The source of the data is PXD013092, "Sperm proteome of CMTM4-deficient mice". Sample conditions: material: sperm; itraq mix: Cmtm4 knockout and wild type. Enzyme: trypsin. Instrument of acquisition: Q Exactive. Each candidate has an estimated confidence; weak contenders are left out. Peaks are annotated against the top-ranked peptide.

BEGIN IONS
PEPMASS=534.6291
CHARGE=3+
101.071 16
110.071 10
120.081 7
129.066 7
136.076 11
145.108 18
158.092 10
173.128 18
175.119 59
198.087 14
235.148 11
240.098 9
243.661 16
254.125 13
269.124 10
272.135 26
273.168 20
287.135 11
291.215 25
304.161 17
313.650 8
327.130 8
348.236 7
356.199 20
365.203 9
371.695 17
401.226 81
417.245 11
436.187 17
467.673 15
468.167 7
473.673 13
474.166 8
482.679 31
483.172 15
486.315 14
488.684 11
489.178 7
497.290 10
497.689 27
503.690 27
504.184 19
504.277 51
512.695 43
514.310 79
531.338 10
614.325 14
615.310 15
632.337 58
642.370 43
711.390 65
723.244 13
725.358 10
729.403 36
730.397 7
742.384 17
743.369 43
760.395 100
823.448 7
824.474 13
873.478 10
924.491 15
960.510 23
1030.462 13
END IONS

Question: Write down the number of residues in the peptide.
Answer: Number of residues: 12.

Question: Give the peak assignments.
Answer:
175.119 → y1+
304.161 → y2+
417.245 → y3+
504.277 → y4+
632.337 → y5+
760.395 → y6+
873.478 → y7+
960.510 → y8+
273.168 → b1+
401.226 → b2+
514.310 → b3+
642.370 → b4+
729.403 → b5+
158.092 → y1-NH3+
287.135 → y2-NH3+
614.325 → y5-H2O+
615.310 → y5-NH3+
742.384 → y6-H2O+
743.369 → y6-NH3+
371.695 → y6-H2O++
711.390 → b5-H2O+
824.474 → b6-H2O+
486.315 → a3+
101.071 → imm Q
145.108 → tag ion

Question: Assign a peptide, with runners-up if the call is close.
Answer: [+144.1021]-QQIQSIQQSIER 99%

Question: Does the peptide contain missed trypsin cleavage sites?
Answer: No missed cleavages.